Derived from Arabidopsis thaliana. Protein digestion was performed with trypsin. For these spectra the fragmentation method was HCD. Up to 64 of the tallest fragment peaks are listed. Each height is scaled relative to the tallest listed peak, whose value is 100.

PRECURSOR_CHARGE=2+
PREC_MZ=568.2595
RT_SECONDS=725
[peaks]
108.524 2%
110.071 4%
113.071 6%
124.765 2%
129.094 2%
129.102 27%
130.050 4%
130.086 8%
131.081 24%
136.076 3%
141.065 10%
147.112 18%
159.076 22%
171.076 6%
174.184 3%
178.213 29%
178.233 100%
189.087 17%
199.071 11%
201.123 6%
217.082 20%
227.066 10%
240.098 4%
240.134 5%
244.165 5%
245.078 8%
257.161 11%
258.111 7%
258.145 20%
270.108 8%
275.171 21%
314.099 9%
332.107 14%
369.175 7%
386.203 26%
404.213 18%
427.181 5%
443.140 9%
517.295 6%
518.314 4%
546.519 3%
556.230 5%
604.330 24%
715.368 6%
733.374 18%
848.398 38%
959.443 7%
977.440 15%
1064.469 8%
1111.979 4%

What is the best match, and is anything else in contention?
{"ASEDESIEQK": "99%"}

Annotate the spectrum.
| m/z | ion |
|---|---|
| 147.11 | y1 |
| 275.17 | y2 |
| 404.21 | y3 |
| 517.30 | y4 |
| 604.33 | y5 |
| 733.37 | y6 |
| 848.40 | y7 |
| 977.44 | y8 |
| 1064.47 | y9 |
| 159.08 | b2 |
| 129.10 | y1-H2O |
| 130.09 | y1-NH3 |
| 257.16 | y2-H2O |
| 258.15 | y2-NH3 |
| 386.20 | y3-H2O |
| 141.07 | b2-H2O |
| 270.11 | b3-H2O |
| 131.08 | a2 |
| 189.09 | internal SE-CO |
| 199.07 | internal SE-H2O |
| 201.12 | internal SI |
| 217.08 | internal SE |
| 227.07 | internal ED-H2O |
| 245.08 | internal ED |
| 314.10 | internal SED-H2O |
| 332.11 | internal SED |

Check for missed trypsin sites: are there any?
Missed cleavages: none.

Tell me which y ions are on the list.
y1, y2, y3, y4, y5, y6, y7, y8 and y9.